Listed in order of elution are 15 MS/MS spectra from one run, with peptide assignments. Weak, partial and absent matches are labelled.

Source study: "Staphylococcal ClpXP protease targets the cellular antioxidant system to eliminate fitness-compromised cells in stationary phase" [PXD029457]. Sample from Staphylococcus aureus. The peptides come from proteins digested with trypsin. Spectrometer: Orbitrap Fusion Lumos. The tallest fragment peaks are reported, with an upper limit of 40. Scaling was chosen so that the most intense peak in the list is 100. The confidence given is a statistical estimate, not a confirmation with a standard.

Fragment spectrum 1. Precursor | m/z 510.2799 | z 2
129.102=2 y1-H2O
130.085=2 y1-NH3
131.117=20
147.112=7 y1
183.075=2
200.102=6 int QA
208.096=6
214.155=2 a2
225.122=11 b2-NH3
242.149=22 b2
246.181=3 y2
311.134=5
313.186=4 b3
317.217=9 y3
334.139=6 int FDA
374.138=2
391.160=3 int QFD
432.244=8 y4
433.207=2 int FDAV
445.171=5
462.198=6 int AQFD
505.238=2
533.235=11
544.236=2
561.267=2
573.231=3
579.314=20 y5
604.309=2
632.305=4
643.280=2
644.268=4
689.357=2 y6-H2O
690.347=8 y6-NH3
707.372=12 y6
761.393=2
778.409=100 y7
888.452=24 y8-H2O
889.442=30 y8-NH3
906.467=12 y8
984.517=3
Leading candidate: LQAQFDAVK - high
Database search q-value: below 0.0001
From protein: Pyruvate dehydrogenase E1 component subunit alpha (pdhA, P60089)

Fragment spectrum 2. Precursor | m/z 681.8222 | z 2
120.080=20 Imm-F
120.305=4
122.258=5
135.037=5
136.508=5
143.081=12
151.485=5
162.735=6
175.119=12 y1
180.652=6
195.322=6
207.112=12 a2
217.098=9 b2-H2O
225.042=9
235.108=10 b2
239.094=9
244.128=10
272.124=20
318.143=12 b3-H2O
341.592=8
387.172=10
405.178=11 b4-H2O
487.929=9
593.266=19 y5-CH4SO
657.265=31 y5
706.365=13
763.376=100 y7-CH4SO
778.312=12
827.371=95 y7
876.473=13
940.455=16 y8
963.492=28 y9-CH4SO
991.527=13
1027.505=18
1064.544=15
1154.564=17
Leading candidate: FSTSIGLGM[Oxidation]YDR - high
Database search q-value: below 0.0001
From protein: Aerobic glycerol-3-phosphate dehydrogenase (glpD, Q99UH2)

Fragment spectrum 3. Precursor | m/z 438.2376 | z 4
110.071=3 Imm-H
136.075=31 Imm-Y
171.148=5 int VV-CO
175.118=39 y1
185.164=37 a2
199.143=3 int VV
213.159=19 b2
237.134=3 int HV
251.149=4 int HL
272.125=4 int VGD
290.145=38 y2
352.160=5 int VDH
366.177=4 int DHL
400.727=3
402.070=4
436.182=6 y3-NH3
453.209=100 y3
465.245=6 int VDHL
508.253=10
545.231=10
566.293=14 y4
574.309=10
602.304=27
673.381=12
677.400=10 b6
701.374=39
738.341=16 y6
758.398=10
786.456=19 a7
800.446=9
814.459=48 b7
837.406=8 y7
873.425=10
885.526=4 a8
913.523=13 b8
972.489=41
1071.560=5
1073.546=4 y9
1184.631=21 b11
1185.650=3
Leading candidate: LVVDHLHVVGDIYDR - high
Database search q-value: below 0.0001
From protein: Fructose-1,6-bisphosphatase class 3 (fbp, Q99RB9)

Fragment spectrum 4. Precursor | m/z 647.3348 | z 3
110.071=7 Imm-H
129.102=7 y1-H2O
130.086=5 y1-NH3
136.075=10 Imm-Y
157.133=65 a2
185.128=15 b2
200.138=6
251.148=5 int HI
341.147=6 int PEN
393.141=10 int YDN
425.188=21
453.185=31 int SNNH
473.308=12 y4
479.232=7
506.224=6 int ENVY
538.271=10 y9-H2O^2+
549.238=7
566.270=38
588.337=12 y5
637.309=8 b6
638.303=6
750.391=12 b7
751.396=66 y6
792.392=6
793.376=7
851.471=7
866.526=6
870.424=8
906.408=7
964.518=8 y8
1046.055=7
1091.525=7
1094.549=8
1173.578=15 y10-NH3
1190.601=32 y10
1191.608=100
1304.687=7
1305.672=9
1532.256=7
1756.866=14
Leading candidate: ALSNNHIPENVYDNLVK - fairly high
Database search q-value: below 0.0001
From protein: Oligopeptidase F (SAV1000, A0A0H3JQU5)

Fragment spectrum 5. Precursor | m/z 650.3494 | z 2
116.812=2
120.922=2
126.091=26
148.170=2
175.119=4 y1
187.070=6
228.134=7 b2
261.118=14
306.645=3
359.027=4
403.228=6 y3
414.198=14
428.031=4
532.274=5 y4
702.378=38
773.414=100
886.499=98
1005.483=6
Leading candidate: QVQALIDEIDR - fairly high
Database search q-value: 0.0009
From protein: Extracellular matrix-binding protein EbhA (ebhA, Q931R6)

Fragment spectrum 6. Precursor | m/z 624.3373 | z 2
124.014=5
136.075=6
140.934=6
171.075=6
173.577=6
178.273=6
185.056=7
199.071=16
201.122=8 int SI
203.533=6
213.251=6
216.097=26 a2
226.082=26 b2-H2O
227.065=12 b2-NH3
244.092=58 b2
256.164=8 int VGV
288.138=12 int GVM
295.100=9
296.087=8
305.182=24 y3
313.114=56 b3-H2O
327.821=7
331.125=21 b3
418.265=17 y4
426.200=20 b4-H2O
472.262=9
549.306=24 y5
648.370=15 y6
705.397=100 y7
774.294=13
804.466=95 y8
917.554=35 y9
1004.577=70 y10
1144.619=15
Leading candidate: NESIVGVMLASK - high
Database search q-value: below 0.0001
From protein: Phosphoribosylamine--glycine ligase (purD, P65895)

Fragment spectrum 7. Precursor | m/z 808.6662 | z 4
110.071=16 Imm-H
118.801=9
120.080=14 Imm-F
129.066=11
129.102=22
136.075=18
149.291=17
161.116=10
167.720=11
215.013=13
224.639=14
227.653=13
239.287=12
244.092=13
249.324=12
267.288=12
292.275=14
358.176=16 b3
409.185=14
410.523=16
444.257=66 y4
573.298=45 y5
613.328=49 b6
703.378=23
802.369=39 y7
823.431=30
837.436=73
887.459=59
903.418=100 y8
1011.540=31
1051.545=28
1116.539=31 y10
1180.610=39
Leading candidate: KNDGVVPVISSLHPSNQPFVNVTNDEPATR - low

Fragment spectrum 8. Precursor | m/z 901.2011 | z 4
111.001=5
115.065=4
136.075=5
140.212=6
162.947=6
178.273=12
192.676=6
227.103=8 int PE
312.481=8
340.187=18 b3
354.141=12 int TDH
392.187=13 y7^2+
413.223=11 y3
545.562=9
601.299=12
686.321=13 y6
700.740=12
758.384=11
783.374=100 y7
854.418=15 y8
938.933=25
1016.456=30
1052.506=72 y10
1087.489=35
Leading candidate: LPELFSNLKEDDLVIITADHGNDPTAPGTDHTR - low

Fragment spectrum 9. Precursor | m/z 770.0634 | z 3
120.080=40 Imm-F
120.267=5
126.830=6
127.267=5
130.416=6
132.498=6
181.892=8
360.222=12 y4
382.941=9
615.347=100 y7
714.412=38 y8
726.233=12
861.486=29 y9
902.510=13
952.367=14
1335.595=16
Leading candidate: AGFDDGNRPIGSFLFVGPTGVGK - low

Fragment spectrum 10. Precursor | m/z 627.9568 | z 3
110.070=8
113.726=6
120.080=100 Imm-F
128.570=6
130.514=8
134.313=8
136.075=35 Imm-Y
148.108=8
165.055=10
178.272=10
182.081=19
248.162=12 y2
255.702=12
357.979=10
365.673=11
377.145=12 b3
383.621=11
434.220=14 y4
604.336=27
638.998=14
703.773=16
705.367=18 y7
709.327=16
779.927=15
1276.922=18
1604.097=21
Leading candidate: FDNYIFDFDGTLADTK - fairly high
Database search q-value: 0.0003

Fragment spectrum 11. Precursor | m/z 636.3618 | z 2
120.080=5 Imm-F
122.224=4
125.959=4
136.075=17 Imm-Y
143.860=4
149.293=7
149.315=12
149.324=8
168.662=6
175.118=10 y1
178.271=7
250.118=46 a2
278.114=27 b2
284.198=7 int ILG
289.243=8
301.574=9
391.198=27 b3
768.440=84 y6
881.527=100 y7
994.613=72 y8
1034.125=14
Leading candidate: NYILGLIFYR - fairly high
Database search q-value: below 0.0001

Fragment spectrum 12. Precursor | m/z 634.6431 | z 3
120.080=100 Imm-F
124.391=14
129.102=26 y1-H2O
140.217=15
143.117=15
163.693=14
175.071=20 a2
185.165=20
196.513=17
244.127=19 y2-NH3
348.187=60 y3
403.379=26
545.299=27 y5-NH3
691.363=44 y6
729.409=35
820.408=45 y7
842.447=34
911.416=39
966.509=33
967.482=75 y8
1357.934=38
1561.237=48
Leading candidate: DSFGTVTNLFEETISNK - fairly high
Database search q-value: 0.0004
From protein: NAD-specific glutamate dehydrogenase (gluD, Q99VD0)

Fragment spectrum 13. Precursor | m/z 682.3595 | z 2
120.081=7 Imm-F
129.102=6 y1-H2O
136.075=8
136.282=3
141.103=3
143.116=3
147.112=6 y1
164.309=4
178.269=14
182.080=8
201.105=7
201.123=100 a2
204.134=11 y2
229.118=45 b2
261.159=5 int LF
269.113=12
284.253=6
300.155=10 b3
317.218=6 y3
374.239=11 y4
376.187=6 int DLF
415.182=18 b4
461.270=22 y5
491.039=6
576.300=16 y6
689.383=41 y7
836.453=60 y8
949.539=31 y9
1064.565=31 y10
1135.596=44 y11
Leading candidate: DIADLFLDSGLGK - high
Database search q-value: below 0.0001

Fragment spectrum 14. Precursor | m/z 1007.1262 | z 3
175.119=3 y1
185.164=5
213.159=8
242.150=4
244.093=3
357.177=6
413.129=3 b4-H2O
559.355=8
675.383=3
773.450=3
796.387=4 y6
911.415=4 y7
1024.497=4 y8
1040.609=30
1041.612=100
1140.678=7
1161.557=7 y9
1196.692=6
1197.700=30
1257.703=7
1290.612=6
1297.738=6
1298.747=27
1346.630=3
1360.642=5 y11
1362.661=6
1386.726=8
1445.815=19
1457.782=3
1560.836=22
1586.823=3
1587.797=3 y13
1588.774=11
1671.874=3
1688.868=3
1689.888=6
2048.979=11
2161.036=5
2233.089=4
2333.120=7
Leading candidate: EGEDEQTAINDMVNLAQHLDELSYER - fairly high
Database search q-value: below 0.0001

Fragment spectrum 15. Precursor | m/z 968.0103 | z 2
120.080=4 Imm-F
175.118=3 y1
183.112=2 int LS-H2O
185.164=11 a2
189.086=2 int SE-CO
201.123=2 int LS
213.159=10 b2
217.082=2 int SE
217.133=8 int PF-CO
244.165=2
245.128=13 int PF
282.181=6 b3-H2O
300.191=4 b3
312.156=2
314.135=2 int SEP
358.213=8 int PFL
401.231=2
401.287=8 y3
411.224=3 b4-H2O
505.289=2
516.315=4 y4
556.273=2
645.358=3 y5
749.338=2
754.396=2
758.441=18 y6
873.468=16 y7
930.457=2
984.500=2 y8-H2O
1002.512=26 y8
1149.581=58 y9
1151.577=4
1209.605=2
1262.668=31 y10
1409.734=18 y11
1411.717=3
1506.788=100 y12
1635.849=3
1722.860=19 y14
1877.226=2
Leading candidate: VLSEPFLFEDIEDILR - high
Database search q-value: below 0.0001
From protein: Uncharacterized hydrolase SAV2204 (SAV2204, Q99S65)